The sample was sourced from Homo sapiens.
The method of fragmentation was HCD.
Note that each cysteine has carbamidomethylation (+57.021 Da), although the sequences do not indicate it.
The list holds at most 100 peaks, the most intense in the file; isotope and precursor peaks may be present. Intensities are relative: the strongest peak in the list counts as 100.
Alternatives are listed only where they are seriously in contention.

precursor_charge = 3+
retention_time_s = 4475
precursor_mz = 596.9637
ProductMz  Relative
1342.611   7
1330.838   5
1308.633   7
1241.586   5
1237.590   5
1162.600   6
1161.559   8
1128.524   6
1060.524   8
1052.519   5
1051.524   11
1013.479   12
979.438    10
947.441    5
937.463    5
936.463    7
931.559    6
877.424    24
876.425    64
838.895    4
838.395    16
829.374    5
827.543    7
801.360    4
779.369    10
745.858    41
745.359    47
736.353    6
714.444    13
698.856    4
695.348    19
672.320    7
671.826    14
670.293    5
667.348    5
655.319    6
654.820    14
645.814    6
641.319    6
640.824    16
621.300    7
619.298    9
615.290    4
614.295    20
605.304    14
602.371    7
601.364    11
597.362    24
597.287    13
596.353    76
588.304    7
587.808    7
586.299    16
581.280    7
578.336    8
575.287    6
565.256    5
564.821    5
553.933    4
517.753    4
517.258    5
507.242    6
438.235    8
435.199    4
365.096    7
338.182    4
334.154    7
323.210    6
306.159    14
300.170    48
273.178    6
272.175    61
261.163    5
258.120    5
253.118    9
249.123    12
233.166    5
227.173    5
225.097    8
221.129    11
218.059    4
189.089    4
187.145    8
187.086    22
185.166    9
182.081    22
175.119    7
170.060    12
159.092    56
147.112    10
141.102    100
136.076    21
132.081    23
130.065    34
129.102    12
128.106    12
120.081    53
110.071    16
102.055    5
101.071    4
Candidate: LWFTLDHPPKDWAY
Probability: 99%
Modified residues: none; Precursor error: +1.2 ppm; Matched intensity: 43%; Cleavages seen: 10 of 13; Observed mass: 1787.869 Da
Fragment matches:
876.425,y7
272.175,a2
159.092,immonium W
120.081,immonium F
300.170,b2
745.359,y12++
745.858,y12++ iso1
877.424,y7 iso1
182.081,y1
136.076,immonium Y
695.348,internal-PPKDWA
110.071,immonium H
838.395,y13++
671.826,y11++
1013.479,y8
779.369,y6
253.118,y2
438.235,internal-PPKD
621.300,y10++
323.210,internal-PPK
1128.524,y9
273.178,a2 iso1
736.353,y12-H2O++
507.242,y8++
1241.586,y10
838.895,y13++ iso1
435.199,internal-WFT